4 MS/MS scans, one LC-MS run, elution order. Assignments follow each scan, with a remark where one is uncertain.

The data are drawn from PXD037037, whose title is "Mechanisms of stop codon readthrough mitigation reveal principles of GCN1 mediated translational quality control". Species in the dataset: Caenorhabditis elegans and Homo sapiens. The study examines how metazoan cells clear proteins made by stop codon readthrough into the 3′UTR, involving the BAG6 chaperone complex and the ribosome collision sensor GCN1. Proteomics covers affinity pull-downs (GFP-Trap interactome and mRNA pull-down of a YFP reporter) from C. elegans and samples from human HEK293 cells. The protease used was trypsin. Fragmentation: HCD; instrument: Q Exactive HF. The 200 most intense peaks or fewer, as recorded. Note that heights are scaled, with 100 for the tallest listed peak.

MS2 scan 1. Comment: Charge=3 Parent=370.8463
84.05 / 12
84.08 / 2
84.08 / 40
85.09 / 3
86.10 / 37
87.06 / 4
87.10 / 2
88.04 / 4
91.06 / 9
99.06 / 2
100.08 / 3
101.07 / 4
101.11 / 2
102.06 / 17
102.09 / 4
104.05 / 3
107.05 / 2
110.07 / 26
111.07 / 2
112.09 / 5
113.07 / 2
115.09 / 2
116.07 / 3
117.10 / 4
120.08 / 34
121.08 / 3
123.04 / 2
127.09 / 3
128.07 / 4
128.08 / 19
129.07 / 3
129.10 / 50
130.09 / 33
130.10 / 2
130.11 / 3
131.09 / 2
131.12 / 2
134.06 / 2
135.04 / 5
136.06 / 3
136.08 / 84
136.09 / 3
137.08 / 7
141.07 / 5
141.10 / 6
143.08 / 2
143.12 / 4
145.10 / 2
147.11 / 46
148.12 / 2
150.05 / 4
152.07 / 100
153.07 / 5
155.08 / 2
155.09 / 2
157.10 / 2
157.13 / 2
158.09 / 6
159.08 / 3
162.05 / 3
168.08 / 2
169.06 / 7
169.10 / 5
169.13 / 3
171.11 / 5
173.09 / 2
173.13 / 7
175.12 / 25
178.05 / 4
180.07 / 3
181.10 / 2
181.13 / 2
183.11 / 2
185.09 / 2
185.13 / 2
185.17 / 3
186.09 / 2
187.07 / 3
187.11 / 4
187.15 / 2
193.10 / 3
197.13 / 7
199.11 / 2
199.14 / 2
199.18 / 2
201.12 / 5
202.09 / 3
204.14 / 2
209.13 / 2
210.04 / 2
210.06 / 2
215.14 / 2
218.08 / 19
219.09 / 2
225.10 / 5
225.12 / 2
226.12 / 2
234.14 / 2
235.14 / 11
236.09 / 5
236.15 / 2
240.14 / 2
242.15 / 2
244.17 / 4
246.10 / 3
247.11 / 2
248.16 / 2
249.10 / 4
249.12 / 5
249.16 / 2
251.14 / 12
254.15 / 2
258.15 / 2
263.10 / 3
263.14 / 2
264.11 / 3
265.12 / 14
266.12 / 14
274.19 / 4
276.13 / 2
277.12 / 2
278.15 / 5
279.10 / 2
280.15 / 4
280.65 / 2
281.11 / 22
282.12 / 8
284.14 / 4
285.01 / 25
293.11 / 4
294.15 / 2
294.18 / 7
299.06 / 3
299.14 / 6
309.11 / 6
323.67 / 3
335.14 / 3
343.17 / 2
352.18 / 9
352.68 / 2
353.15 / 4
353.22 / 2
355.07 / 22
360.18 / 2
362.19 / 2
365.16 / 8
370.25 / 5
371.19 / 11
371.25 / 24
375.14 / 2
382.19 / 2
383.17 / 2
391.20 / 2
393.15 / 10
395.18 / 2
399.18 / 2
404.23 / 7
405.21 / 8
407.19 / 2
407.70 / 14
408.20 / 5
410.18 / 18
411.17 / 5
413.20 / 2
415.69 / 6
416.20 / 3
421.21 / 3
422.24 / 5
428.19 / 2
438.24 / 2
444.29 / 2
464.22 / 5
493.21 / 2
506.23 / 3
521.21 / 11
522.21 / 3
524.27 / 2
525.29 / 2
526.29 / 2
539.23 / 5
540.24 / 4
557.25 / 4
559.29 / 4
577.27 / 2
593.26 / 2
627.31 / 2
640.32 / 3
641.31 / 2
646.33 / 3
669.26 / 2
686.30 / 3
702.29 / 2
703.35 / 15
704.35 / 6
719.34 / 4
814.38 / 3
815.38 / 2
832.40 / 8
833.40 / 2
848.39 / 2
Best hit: unassigned

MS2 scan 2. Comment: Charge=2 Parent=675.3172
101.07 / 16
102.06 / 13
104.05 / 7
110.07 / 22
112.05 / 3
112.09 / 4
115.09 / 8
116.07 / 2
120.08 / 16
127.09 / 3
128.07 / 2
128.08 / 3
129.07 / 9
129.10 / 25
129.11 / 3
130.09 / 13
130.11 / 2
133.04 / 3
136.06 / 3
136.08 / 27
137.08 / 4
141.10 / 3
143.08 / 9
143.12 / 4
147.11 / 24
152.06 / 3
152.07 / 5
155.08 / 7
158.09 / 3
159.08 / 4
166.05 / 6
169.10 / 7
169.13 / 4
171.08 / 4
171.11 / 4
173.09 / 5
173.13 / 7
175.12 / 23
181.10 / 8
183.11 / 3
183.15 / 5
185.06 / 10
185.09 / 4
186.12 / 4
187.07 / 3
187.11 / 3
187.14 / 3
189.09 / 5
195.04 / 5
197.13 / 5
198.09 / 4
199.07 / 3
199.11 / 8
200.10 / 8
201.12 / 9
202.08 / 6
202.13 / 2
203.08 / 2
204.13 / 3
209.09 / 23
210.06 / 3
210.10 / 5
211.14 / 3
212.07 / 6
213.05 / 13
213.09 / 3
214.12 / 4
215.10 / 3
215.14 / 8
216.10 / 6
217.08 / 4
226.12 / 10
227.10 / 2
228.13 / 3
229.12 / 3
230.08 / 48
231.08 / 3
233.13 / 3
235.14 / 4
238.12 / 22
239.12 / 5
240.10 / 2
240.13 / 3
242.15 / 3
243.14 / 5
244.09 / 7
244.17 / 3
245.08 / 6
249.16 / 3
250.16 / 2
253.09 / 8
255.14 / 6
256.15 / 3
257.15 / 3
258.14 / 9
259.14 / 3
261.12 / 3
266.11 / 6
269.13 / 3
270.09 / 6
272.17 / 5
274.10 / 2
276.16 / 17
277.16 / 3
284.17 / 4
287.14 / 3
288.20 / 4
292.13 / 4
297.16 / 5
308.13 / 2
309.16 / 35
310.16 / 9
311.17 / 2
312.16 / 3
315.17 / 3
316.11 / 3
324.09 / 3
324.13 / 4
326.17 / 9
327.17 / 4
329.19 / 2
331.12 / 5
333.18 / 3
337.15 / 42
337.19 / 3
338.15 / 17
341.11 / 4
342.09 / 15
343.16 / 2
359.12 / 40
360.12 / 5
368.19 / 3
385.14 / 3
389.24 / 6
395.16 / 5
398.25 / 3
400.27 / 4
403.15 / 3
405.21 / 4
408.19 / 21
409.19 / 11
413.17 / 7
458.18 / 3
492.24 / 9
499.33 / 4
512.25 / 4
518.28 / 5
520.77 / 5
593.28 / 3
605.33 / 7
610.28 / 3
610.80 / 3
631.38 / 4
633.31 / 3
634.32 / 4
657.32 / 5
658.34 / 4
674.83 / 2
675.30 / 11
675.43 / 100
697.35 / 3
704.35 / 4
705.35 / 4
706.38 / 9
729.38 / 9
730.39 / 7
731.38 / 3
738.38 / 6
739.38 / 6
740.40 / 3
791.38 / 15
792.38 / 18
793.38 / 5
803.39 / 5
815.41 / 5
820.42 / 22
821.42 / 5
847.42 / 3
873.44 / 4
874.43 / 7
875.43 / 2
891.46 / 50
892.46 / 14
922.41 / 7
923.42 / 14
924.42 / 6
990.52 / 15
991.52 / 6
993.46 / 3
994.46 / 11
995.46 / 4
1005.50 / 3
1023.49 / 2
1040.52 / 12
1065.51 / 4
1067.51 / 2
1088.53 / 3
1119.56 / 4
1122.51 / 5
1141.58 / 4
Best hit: DNEVANTLSETR with an M+1 precursor
Est. probability: 90%
Alternative assignments: none
Modified residues: none | Calculated monoisotopic mass: 1347.6266 Da | Cleavages seen: 10 of 11
Fragment annotation:
175.12: y1+
276.16: y2+
405.21: y3+
492.24: y4+
605.33: y5+
706.38: y6+
820.42: y7+
891.46: y8+
990.52: y9+
1119.56: y10+
230.08: b2+
359.12: b3+
158.09: y1-NH3+
259.14: y2-NH3+
803.39: y7-NH3+
873.44: y8-H2O+
874.43: y8-NH3+
212.07: b2-H2O+
213.05: b2-NH3+
341.11: b3-H2O+
342.09: b3-NH3+
202.08: a2+
331.12: a3+
269.13: int(ANT-H2O)
287.14: int(ANT)
343.16: int(NEV)
102.06: imm. E
112.09: imm. R-NH3
129.11: imm. R
231.08: b2+ isotope
360.12: b3+ isotope
821.42: y7+ isotope
875.43: y8-NH3+ isotope
892.46: y8+ isotope
991.52: y9+ isotope

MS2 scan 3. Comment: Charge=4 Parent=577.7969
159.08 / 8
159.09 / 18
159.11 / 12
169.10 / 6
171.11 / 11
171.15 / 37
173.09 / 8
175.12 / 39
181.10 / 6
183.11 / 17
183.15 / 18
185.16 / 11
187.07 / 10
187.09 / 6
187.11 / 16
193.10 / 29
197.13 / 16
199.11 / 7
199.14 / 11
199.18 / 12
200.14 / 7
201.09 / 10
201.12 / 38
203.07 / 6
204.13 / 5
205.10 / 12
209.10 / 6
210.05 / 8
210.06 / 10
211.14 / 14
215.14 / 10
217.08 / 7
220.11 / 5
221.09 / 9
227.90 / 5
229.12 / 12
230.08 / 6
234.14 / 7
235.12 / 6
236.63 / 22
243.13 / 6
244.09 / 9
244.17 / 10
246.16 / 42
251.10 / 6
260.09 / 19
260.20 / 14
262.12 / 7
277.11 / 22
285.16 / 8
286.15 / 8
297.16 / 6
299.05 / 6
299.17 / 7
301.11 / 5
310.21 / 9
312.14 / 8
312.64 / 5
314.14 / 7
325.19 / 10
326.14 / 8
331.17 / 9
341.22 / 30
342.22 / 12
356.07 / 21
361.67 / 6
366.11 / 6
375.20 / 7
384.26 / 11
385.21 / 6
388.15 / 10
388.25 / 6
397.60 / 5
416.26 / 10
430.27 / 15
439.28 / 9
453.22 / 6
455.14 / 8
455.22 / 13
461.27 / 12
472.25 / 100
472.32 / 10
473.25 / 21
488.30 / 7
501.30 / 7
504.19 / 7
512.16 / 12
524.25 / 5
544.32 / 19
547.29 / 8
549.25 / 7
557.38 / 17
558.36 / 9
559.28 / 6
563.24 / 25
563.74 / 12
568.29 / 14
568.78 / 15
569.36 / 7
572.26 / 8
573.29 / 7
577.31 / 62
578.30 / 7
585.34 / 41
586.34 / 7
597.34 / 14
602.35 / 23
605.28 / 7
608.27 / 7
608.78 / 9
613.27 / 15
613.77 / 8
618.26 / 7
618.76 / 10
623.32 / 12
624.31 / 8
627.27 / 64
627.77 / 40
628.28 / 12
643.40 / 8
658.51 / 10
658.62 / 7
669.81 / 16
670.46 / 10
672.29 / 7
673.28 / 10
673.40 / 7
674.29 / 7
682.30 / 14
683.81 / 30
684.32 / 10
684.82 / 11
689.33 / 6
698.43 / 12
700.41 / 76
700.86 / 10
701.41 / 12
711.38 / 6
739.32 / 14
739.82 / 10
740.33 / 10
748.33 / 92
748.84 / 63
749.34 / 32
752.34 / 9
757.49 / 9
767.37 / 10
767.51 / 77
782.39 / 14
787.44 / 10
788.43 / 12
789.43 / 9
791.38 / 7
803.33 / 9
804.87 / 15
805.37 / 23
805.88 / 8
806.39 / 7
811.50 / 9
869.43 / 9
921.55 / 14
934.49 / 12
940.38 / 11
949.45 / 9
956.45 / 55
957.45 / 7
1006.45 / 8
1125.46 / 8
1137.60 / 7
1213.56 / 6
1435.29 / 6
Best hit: EAERGEMHGQQIEIILPEAR with an M+2 precursor
Est. probability: 99%
Alternative assignments: none
Modified residues: none | Calculated monoisotopic mass: 2305.1485 Da | Cleavages seen: 14 of 19
Fragment annotation:
175.12: y1+
246.16: y2+
375.20: y3+
472.25: y4+
236.63: y4++
585.34: y5+
811.50: y7+
201.09: b2+
672.29: b6+
803.33: b7+
940.38: b8+
563.24: b10++
627.27: b11++
683.81: b12++
748.33: b13++
804.87: b14++
455.22: y4-NH3+
618.26: b11-H2O++
618.76: b11-NH3++
739.32: b13-H2O++
173.09: a2+
314.14: int(GQQ)
473.25: y4+ isotope
563.74: b10++ isotope
586.34: y5+ isotope
627.77: b11++ isotope
628.28: b11++ 2nd isotope
684.32: b12++ isotope
684.82: b12++ 2nd isotope
739.82: b13-H2O++ isotope
740.33: b13-H2O++ 2nd isotope
748.84: b13++ isotope
749.34: b13++ 2nd isotope
805.37: b14++ isotope
805.88: b14++ 2nd isotope
806.39: b14++ 3rd isotope

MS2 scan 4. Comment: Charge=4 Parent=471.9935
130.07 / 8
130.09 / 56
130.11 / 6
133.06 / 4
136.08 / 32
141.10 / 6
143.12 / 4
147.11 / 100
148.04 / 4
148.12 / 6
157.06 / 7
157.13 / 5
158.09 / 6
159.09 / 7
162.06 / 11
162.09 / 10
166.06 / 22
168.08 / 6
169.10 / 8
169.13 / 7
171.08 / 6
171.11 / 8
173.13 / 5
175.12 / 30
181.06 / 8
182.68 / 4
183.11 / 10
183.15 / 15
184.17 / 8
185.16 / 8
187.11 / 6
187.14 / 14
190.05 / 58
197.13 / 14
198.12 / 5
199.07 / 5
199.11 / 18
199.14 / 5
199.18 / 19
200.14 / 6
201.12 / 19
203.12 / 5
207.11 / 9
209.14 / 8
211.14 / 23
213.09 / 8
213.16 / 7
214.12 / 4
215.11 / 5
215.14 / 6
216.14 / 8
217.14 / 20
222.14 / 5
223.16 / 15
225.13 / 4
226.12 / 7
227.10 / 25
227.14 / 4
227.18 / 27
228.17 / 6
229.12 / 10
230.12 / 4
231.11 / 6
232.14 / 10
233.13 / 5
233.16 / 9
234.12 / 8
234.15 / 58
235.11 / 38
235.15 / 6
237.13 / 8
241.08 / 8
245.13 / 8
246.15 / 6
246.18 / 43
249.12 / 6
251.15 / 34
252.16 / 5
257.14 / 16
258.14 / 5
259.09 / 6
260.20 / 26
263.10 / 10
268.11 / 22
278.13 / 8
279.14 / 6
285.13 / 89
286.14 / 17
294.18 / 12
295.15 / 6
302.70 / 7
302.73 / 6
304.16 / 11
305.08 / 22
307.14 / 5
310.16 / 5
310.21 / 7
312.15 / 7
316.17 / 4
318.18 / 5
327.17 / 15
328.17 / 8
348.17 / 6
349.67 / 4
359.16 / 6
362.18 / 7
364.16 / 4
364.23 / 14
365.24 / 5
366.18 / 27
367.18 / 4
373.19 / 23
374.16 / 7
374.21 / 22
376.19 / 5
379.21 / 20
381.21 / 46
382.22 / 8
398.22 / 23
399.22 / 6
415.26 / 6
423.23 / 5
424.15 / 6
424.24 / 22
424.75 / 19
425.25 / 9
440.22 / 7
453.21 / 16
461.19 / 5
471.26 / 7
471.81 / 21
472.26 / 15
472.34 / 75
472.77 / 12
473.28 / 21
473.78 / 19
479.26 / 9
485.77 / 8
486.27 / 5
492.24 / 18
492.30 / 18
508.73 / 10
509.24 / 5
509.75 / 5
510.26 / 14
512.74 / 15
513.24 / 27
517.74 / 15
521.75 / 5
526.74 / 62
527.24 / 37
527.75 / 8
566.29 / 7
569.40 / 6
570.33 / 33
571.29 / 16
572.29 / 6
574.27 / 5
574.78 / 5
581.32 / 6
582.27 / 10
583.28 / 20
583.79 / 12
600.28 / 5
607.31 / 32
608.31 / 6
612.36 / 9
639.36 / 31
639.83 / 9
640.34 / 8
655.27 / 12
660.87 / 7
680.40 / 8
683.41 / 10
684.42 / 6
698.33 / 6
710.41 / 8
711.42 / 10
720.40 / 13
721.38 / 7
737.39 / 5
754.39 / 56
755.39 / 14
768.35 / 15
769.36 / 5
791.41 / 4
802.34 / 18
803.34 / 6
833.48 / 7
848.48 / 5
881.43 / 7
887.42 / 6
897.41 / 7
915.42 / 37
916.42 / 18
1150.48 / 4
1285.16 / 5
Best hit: FHIDSSDLHILPEFSK
Est. probability: 99%
Alternative assignments: none
Modified residues: none | Calculated monoisotopic mass: 1883.9418 Da | Cleavages seen: 13 of 15
Fragment annotation:
147.11: y1+
234.15: y2+
381.21: y3+
510.26: y4+
607.31: y5+
304.16: y5++
720.40: y6+
833.48: y7+
485.77: y8++
285.13: b2+
398.22: b3+
513.24: b4+
600.28: b5+
802.34: b7+
915.42: b8+
526.74: b9++
583.28: b10++
639.83: b11++
130.09: y1-NH3+
216.14: y2-H2O+
295.15: y5-H2O++
582.27: b5-H2O+
897.41: b8-H2O+
517.74: b9-H2O++
257.14: a2+
572.29: a5+
887.42: a8+
364.23: int(LHI)
366.18: int(HID)
453.21: int(HIDS)
479.26: int(DLHI)
148.12: y1+ isotope
235.15: y2+ isotope
258.14: a2+ isotope
286.14: b2+ isotope
365.24: int(LHI) isotope
382.22: y3+ isotope
399.22: b3+ isotope
486.27: y8++ isotope
527.24: b9++ isotope
527.75: b9++ 2nd isotope
583.79: b10++ isotope
608.31: y5+ isotope